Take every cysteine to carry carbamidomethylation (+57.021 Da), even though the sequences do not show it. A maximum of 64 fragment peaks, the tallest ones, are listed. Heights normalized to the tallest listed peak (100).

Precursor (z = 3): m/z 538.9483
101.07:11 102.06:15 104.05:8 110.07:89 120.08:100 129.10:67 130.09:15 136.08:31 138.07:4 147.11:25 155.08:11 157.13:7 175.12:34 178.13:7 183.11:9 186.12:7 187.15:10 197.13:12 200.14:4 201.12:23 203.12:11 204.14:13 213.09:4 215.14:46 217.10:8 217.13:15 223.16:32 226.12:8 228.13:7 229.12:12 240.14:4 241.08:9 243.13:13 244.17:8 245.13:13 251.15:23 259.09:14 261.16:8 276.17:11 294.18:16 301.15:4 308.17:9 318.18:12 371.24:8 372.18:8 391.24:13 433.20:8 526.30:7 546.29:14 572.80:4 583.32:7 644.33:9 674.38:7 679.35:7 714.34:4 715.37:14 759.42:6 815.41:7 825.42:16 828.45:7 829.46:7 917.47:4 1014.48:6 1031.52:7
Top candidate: IEEVLNNEKLDNGK (0.99)
Mods: none | Calculated mass: 1613.8261 Da | Mass error: -1.9 ppm | Intensity explained: 29% | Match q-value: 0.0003 | Protein match: Histidine phosphotransferase-1 (hpt-1, V5IQ72) | Location: 60-73 | Measured neutral mass: 1613.823 Da | Residues whose order the peaks leave open: I1-E2, E3-V4, N7-E8
Annotated peaks: y1-18 = 129.10, a2 = 215.14, y1 = 147.11, y1-17 = 130.09, Imm-E = 102.06, y5 = 546.29, y2 = 204.14, b2 = 243.13, y3 = 318.18, y4 = 433.20, y6 = 674.38, y2-18 = 186.12, y9 = 1031.52, b10-17^2 = 583.32, y9-17 = 1014.48, y10^2 = 572.80, y8 = 917.47, y3-17 = 301.15

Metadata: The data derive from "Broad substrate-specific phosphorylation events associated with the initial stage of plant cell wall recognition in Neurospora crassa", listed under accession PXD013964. Material from Neurospora crassa was analysed. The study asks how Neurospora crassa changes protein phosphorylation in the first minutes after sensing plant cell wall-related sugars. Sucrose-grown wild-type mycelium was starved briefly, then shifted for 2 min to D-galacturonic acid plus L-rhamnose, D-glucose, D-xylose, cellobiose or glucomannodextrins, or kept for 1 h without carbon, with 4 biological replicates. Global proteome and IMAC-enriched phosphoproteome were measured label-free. Peptides were produced with trypsin as the protease. Analysis was carried out on Q Exactive.